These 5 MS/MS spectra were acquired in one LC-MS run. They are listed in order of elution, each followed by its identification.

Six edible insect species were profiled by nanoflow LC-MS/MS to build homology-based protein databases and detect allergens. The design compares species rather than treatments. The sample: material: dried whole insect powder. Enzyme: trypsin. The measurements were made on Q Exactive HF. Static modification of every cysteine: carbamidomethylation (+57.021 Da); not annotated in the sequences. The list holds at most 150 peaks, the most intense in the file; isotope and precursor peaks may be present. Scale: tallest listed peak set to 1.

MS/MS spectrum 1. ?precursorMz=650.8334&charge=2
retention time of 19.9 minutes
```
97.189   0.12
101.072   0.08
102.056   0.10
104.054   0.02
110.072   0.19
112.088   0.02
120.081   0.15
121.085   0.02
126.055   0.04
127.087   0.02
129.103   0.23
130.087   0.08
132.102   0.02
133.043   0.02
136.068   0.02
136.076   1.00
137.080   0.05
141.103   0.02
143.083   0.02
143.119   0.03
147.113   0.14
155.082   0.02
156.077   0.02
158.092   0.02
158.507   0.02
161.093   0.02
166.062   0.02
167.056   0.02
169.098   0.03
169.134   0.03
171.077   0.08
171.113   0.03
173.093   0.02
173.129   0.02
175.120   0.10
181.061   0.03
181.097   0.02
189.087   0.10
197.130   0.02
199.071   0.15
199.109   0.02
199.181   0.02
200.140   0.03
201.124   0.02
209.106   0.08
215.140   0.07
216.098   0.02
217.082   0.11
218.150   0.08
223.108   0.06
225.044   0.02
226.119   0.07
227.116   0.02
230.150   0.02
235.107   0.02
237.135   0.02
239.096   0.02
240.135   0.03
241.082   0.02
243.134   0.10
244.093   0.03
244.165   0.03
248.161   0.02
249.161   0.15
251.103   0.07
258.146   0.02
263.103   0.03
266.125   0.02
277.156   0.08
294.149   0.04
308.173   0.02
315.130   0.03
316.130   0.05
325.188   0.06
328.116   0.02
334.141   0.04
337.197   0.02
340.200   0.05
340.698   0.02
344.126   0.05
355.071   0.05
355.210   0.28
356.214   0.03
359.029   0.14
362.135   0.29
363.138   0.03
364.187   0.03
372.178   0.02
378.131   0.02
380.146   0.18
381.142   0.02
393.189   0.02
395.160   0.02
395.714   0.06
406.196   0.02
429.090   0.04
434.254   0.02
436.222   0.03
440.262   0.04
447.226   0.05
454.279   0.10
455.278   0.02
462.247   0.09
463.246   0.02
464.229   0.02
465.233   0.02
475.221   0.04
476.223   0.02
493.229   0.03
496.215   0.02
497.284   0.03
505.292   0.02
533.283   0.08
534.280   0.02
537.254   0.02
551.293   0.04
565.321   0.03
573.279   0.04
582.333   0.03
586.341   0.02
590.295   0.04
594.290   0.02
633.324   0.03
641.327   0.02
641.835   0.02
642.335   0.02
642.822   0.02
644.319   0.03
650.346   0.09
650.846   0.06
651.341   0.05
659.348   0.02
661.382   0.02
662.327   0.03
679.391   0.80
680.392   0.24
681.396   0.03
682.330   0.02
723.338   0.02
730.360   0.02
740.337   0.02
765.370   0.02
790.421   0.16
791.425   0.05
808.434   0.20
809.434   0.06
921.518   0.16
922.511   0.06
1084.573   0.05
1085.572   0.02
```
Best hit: ESYLEPQVHAK (prob. 99%)
Intensity explained: 68% | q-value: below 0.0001 | Protein: GSTO1 (GSTo2, I3QKS2)
Fragment matches:
101.072,immonium Q
102.056,a1
110.072,immonium H
129.103,y1-18
130.087,y1-17
136.076,immonium Y
137.080,immonium Y isotope
147.113,y1
189.087,a2
199.071,b2-18
200.140,y2-18
201.124,y2-17
209.106,int(HA)
215.140,int(LE-28)
217.082,b2
218.150,y2
223.108,int(SY-28)
226.119,int(PQ)
237.135,int(VH)
243.134,int(LE)
249.161,int(YL-28)
251.103,int(SY)
277.156,int(YL)
308.173,int(VHA)
325.188,int(PQV)
337.197,y3-18
340.200,y6^2
355.210,y3
356.214,y3 isotope
362.135,b3-18
363.138,b3-18 isotope
364.187,int(SYL)
380.146,b3
395.714,y7-18^2
406.196,int(YLE)
454.279,y4
462.247,int(PQVH)
465.233,a4
475.221,b4-18
476.223,b4-18 isotope
493.229,b4
533.283,int(PQVHA)
582.333,y5
679.391,y6
680.392,y6 isotope
681.396,y6 2nd isotope
790.421,y7-18
791.425,y7-18 isotope
808.434,y7
809.434,y7 isotope
921.518,y8
1084.573,y9
1085.572,y9 isotope

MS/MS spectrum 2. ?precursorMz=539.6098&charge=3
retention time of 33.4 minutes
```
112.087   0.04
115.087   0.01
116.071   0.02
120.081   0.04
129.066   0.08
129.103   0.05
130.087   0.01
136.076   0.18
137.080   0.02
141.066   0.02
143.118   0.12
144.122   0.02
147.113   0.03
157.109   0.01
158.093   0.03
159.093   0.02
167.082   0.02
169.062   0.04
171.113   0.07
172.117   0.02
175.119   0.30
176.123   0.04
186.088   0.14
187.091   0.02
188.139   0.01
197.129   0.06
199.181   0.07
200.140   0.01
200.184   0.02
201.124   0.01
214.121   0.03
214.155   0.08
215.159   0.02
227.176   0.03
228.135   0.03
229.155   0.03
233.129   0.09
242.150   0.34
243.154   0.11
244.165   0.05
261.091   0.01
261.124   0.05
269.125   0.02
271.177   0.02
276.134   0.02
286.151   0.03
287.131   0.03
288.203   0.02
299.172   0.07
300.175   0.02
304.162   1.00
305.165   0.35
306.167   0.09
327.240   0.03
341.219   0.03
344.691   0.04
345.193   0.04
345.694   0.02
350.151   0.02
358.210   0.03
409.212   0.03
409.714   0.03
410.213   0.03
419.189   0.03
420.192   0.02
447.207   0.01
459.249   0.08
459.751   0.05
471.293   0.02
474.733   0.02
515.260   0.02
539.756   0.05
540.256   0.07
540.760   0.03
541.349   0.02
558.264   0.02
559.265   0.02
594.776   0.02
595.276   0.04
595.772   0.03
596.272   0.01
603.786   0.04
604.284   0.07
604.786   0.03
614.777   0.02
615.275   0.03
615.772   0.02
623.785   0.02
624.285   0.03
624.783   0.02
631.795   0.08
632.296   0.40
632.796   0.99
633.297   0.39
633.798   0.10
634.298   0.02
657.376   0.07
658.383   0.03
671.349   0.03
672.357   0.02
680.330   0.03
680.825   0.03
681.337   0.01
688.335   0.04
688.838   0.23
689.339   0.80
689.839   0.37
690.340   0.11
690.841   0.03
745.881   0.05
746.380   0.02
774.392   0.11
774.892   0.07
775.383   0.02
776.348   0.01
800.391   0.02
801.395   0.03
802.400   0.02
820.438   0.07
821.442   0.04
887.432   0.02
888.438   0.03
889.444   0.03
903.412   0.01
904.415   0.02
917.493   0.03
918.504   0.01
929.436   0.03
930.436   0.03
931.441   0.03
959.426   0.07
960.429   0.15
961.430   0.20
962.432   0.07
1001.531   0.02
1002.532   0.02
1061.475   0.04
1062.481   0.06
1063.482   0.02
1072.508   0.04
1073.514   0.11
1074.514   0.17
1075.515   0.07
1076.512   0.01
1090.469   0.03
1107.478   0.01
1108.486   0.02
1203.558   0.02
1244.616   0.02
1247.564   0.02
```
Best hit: AGILGQMEELRDER (prob. 99%)
Intensity explained: 28% | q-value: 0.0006 | Protein: Myosin heavy chain isoform L (Mhc, A0A1B1NJ80)
Fragment matches:
112.087,immonium R-17
129.066,b2
157.109,y1-18
158.093,y1-17
175.119,y1
176.123,y1 isotope
214.155,a3
215.159,a3 isotope
242.150,b3
243.154,b3 isotope
286.151,y2-18
299.172,int(LGQ)
300.175,int(LGQ) isotope
304.162,y2
305.165,y2 isotope
306.167,y2 2nd isotope
341.219,int(GILG)
344.691,y5^2
409.212,y6^2
419.189,y3
420.192,y3 isotope
558.264,y4-17
594.776,y9-17^2
631.795,y10^2
671.349,b7
672.357,b7 isotope
688.335,y11^2
800.391,b8
929.436,b9
930.436,b9 isotope
931.441,b9 2nd isotope

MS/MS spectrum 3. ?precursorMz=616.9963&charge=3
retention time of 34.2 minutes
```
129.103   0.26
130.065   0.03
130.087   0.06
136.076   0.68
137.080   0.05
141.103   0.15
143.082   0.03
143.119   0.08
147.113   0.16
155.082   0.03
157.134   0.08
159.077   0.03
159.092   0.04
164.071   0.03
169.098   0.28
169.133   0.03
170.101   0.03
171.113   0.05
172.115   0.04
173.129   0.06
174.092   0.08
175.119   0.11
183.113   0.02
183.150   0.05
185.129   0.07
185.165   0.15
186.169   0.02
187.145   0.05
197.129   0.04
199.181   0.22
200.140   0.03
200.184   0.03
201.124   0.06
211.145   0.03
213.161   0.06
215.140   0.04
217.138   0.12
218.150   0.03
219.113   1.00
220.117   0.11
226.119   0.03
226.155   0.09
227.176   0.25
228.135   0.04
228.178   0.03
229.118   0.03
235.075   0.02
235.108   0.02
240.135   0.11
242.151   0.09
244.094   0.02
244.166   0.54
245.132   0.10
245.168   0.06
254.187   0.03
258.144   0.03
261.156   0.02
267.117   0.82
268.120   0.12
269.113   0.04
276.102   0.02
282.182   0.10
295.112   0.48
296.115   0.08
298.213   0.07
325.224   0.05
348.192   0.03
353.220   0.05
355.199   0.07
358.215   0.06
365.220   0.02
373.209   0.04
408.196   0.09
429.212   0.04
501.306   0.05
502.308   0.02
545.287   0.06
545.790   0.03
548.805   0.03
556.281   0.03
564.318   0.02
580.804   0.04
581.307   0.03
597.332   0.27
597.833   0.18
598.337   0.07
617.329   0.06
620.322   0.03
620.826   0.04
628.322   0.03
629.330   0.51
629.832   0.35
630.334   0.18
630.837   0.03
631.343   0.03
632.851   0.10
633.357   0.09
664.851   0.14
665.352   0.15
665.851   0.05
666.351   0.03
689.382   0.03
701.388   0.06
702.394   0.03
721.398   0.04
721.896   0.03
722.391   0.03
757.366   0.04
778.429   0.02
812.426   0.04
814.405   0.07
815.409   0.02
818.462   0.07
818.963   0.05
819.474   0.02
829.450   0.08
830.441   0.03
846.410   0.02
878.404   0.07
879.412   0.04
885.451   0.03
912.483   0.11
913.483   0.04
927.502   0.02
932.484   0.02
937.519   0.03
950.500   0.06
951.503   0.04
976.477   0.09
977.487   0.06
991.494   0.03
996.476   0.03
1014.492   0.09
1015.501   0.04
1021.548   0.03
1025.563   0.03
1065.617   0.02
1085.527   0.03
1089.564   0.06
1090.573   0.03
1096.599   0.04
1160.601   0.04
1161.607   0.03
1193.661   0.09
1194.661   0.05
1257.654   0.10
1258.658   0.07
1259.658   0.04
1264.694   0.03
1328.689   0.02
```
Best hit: YMILAPAIM[Oxidation]QAEKEPK (prob. 99%)
Intensity explained: 70% | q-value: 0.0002 | Protein: Myosin heavy chain isoform F (Mhc, A0A1B1NJ54)
Fragment matches:
129.103,y1-18
130.087,y1-17
136.076,immonium Y
137.080,immonium Y isotope
141.103,int(AP-28)
147.113,y1
157.134,int(LA-28)
169.098,int(AP)
170.101,int(AP) isotope
185.129,int(LA)
199.181,int(IL-28)
200.184,int(IL-28) isotope
217.138,int(MI-28)
226.155,y2-18
227.176,int(IL)
228.178,int(IL) isotope
240.135,int(APA)
242.151,y4-18^2
244.166,y2
245.132,int(MI)
245.168,y2 isotope
258.144,int(EK)
267.117,a2
268.120,a2 isotope
276.102,int(M[Oxidation]Q)
282.182,int(LAP)
295.112,b2
296.115,b2 isotope
298.213,int(ILA)
353.220,int(LAPA)
355.199,y3-18
358.215,int(MIL)
373.209,y3
408.196,b3
501.306,y4
502.308,y4 isotope
545.287,y9^2
545.790,y9^2 isotope
548.805,y10-64^2
580.804,y10^2
581.307,y10^2 isotope
597.332,y11-64^2
597.833,y11-64^2 isotope
598.337,y11-64^2 2nd isotope
620.322,y11-18^2
620.826,y11-18^2 isotope
629.330,y11^2
629.832,y11^2 isotope
630.334,y11^2 2nd isotope
630.837,y11^2 3rd isotope
632.851,y12-64^2
633.357,y12-64^2 isotope
664.851,y12^2
665.352,y12^2 isotope
665.851,y12^2 2nd isotope
666.351,y12^2 3rd isotope
701.388,y6
702.394,y6 isotope
721.398,y13^2
721.896,y13^2 isotope
722.391,y13^2 2nd isotope
829.450,y7
912.483,y8-64
913.483,y8-64 isotope
976.477,y8
977.487,y8 isotope
1025.563,y9-64
1089.564,y9
1090.573,y9 isotope
1096.599,y10-64
1160.601,y10
1161.607,y10 isotope
1193.661,y11-64
1194.661,y11-64 isotope
1257.654,y11
1258.658,y11 isotope
1259.658,y11 2nd isotope
1264.694,y12-64
1328.689,y12

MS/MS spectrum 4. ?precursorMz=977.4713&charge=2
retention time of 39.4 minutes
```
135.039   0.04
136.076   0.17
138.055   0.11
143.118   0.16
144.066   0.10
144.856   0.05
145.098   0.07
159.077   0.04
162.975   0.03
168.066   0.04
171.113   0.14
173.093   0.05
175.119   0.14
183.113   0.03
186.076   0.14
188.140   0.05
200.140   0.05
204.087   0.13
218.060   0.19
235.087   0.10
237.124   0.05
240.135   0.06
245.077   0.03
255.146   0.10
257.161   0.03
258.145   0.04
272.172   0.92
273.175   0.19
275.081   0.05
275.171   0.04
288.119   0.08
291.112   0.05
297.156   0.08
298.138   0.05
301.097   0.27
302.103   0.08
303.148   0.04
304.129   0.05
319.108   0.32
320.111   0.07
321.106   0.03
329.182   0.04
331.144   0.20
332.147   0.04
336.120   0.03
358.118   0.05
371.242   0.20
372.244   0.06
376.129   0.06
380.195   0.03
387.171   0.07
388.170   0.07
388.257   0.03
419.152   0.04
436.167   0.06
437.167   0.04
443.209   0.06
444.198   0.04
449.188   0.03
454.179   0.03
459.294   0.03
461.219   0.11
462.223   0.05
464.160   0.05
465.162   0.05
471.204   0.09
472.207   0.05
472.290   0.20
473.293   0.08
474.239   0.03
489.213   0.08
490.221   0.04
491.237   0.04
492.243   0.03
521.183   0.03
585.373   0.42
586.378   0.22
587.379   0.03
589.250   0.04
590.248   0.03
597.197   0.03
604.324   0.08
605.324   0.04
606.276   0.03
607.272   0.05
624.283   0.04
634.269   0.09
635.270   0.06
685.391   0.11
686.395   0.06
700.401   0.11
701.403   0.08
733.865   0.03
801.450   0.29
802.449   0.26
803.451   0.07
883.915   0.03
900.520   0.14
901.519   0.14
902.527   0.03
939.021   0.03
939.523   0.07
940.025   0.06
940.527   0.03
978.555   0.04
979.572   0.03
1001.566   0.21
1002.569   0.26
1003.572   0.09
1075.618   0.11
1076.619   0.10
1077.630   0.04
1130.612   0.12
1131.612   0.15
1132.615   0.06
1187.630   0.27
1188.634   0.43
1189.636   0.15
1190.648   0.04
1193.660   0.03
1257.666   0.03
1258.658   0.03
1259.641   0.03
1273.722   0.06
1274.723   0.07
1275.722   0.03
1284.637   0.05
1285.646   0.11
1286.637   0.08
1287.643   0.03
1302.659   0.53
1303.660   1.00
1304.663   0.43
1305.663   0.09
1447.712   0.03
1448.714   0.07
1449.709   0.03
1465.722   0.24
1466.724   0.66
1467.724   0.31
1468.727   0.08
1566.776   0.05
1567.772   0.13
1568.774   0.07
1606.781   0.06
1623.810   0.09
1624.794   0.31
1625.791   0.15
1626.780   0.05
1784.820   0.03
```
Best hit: GLCGTYDGETVTDLTVPR (prob. 99%)
Intensity explained: 50% | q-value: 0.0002 | Protein: Vitellogenin A (VgA, A0A1L5LBJ0)
Fragment matches:
136.076,immonium Y
143.118,a2
159.077,int(GT)
171.113,b2
175.119,y1
218.060,int(CG)
255.146,y2-17
272.172,y2
273.175,y2 isotope
288.119,int(GET)
301.097,int(CGT-18)
302.103,int(CGT-18) isotope
303.148,a3
319.108,int(CGT)
320.111,int(CGT) isotope
331.144,b3
332.147,b3 isotope
336.120,int(YDG)
371.242,y3
372.244,y3 isotope
437.167,int(GTYD)
461.219,a5
462.223,a5 isotope
465.162,int(YDGE)
471.204,b5-18
472.207,b5-18 isotope
472.290,y4
473.293,y4 isotope
489.213,b5
490.221,b5 isotope
585.373,y5
586.378,y5 isotope
587.379,y5 2nd isotope
634.269,b6-18
635.270,b6-18 isotope
700.401,y6
701.403,y6 isotope
801.450,y7
802.449,y7 isotope
803.451,y7 2nd isotope
900.520,y8
901.519,y8 isotope
902.527,y8 2nd isotope
1001.566,y9
1002.569,y9 isotope
1003.572,y9 2nd isotope
1130.612,y10
1131.612,y10 isotope
1132.615,y10 2nd isotope
1187.630,y11
1284.637,y12-18
1302.659,y12
1447.712,y13-18
1465.722,y13
1566.776,y14

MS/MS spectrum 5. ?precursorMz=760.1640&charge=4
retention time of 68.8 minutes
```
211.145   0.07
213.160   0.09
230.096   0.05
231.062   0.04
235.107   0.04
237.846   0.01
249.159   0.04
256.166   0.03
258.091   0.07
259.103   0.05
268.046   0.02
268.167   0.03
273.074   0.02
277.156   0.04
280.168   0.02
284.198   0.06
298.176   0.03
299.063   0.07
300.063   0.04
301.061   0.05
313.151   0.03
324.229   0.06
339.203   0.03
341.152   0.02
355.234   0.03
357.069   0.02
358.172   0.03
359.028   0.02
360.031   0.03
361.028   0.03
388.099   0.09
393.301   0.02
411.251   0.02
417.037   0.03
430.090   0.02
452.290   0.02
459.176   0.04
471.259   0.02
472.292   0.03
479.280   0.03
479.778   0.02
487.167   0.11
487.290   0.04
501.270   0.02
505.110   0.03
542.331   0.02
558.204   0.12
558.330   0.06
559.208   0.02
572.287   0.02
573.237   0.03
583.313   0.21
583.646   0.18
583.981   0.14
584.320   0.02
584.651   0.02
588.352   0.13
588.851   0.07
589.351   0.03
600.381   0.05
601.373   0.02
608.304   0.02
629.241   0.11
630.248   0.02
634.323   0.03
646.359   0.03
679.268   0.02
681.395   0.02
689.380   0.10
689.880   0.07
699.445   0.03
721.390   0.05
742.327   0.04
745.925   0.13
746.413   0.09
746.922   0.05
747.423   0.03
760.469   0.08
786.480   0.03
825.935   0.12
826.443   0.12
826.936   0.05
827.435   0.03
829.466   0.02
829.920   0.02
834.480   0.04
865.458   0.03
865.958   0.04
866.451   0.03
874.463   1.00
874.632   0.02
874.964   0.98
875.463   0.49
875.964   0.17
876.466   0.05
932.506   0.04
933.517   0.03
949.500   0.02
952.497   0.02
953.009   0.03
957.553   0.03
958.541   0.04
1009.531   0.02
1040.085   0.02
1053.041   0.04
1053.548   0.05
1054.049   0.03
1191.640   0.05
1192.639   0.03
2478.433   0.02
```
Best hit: FSPLIYLVSNGVPCLSDLLASYRPSLR (prob. 99%)
Intensity explained: 71% | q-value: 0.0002 | Protein: Apolipophorins (Q9U943)
Fragment matches:
211.145,int(PL)
213.160,int(LV)
230.096,int(PC-28)
235.107,b2
249.159,int(IY-28)
258.091,int(PC)
259.103,int(SNG)
277.156,int(IY)
280.168,int(SPL-18)
298.176,int(SPL)
324.229,int(PLI)
358.172,int(VSNG)
472.292,y4
487.290,int(PLIY)
558.330,b5
573.237,int(PCLSD)
583.313,y15^3
583.646,y15^3 isotope
583.981,y15^3 2nd isotope
584.320,y15^3 3rd isotope
588.352,y10^2
588.851,y10^2 isotope
589.351,y10^2 2nd isotope
600.381,int(PLIYL)
689.380,y12^2
689.880,y12^2 isotope
699.445,int(PLIYLV)
721.390,b6
745.925,y13^2
825.935,y14^2
826.443,y14^2 isotope
834.480,b7
865.458,y15-18^2
865.958,y15-17^2
866.451,y15-17^2 isotope
874.463,y15^2
874.964,y15^2 isotope
875.463,y15^2 2nd isotope
875.964,y15^2 3rd isotope
932.506,y8-17
933.517,y8-17 isotope
952.497,y17^2
1009.531,y18^2
1053.041,y19^2
1053.548,y19^2 isotope
1054.049,y19^2 2nd isotope
1191.640,b11
1192.639,b11 isotope